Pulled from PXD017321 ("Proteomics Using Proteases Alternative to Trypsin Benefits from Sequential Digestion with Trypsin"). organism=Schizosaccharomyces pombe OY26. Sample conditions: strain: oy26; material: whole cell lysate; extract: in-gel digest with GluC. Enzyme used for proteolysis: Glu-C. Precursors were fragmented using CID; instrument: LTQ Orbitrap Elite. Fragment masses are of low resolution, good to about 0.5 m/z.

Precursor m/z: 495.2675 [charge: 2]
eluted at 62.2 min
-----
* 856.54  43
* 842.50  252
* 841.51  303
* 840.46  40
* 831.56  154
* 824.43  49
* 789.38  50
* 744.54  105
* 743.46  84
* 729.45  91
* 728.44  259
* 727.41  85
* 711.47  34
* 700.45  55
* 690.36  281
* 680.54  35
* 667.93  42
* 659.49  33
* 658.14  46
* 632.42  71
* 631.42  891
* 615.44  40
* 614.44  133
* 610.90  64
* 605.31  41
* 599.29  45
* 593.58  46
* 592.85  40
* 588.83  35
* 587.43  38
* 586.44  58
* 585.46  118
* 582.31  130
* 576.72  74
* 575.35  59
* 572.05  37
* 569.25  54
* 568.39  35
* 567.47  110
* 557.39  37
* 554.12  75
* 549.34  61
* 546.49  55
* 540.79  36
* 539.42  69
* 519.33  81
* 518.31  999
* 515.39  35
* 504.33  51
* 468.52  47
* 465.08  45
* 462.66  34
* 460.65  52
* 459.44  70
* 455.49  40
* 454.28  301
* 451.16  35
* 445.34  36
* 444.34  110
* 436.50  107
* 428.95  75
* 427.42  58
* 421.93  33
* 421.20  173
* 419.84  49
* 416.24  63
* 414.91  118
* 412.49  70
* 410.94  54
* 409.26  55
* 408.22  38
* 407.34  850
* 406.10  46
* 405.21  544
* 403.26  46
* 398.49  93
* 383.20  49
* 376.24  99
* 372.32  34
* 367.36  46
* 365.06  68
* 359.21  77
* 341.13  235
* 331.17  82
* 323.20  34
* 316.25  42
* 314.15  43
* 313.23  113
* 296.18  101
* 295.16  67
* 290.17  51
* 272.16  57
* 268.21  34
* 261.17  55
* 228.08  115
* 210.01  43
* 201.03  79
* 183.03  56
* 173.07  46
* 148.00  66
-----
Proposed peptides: {"ASSILIDRD": "99%"}
Molecular formula: C41H72N12O16
Calculated mass: 988.5189 Da
Bond coverage: 7 of 8
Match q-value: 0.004
Protein: Protein sds23/moc1 (sds23, Q09826)
Location: 67-75
Species: Schizosaccharomyces pombe
Precursor neutral mass: 988.520 Da
Peptide ends: one end was not made by the enzyme
Residues the ladder does not order: A1-S2
Fragment matches:
- 290.17: y2
- 405.21: y3
- 518.31: y4
- 631.42: y5
- 744.54: y6
- 831.56: y7
- 359.21: b4
- 585.46: b6
- 700.45: b7
- 856.54: b8
- 614.44: y5-NH3
- 407.34: y7-H2O(2+)
- 228.08: b3-H2O
- 454.28: b5-H2O
- 567.47: b6-H2O
- 444.34: a5
- 406.10: y3 iso1
- 519.33: y4 iso1
- 568.39: b6-H2O iso1
- 586.44: b6 iso1
- 615.44: y5-NH3 iso1
- 632.42: y5 iso1